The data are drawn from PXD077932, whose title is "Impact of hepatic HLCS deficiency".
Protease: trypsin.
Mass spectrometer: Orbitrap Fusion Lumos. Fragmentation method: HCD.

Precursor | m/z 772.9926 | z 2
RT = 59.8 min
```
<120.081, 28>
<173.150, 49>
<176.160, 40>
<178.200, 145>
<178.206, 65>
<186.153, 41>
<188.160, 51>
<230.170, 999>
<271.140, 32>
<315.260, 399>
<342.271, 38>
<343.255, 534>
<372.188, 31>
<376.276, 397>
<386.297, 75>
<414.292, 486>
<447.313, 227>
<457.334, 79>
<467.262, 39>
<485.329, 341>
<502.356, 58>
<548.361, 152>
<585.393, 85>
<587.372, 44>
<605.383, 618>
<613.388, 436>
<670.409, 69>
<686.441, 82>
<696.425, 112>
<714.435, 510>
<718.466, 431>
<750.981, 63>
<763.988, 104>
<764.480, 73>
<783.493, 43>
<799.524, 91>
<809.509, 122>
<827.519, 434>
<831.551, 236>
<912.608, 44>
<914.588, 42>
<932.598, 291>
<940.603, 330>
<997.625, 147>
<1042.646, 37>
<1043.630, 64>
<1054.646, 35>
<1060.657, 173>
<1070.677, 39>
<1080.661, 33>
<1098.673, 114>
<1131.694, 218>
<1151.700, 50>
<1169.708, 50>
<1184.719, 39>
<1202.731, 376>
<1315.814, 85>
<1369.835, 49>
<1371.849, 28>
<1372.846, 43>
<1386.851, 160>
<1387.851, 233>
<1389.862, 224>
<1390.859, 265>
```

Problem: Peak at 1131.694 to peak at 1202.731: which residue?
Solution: The spacing comes out at 71.037. That corresponds to alanine (A), residue mass 71.037.

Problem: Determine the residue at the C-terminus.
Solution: That is lysine (K).

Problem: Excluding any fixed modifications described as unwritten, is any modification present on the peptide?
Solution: Yes, it is modified: a TMT 6/10/11-plex tag on the N-terminus and a TMT 6/10/11-plex tag on K11.

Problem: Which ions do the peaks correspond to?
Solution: 376.276 -> y1+; 447.313 -> y2+; 548.361 -> y3+; 605.383 -> y4+; 718.466 -> y5+; 831.551 -> y6+; 932.598 -> y7+; 1060.657 -> y8+; 1131.694 -> y9+; 1202.731 -> y10+; 343.255 -> b1+; 414.292 -> b2+; 485.329 -> b3+; 613.388 -> b4+; 714.435 -> b5+; 827.519 -> b6+; 940.603 -> b7+; 997.625 -> b8+; 1098.673 -> b9+; 1169.708 -> b10+; 587.372 -> y4-H2O+; 914.588 -> y7-H2O+; 1042.646 -> y8-H2O+; 1043.630 -> y8-NH3+; 1184.719 -> y10-H2O+; 696.425 -> b5-H2O+; 809.509 -> b6-H2O+; 1080.661 -> b9-H2O+; 1151.700 -> b10-H2O+; 315.260 -> a1+; 386.297 -> a2+; 457.334 -> a3+; 585.393 -> a4+; 686.441 -> a5+; 799.524 -> a6+; 912.608 -> a7+; 1070.677 -> a9+; 763.988 -> p-H2O++; 764.480 -> p-NH3++; 271.140 -> internal-AAQ; 372.188 -> internal-AAQT; 230.170 -> tag ion

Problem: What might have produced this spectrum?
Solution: {"(+229.16)-IAAQTLLGTAK(+229.16)": "confident"}

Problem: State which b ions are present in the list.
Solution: b1, b2, b3, b4, b5, b6, b7, b8, b9 and b10.

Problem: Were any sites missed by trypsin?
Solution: There are none.

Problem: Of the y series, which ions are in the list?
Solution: y1, y2, y3, y4, y5, y6, y7, y8, y9 and y10.

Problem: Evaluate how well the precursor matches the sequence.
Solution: Against the calculated m/z of 772.9924, the error is +0.2 ppm.